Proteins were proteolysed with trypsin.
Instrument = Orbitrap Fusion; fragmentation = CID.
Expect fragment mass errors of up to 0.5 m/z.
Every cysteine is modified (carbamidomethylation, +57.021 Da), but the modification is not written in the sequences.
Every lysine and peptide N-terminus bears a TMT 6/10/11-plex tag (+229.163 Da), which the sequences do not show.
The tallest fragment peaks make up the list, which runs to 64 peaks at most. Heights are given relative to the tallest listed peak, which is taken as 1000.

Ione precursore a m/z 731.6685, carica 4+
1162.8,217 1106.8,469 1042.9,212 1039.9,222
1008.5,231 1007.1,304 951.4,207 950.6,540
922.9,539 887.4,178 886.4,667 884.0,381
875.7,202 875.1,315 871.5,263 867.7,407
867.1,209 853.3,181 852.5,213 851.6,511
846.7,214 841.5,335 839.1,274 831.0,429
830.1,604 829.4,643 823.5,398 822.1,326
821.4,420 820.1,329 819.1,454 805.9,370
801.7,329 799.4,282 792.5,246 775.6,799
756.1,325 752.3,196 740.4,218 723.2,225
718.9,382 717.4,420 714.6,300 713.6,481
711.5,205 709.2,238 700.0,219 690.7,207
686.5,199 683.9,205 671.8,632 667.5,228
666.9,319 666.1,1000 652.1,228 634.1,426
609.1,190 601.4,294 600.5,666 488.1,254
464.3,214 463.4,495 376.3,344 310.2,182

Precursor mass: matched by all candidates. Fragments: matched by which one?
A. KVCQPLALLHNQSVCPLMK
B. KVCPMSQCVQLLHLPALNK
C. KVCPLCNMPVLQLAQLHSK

Answer: C (KVCPLCNMPVLQLAQLHSK).

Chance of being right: 0.99
Peak identities: y1 376.3, y2 463.4, y3 600.5, y3 isotope 601.4, b6^2+ 609.1, y9^2+ 634.1, b7^2+ 666.1, y10^2+ 683.9, b2 686.5, y4 713.6, b10^2+ 829.4, y5 841.5, b11^2+ 886.4, y16^2+ 1039.9, b16^2+ 1162.8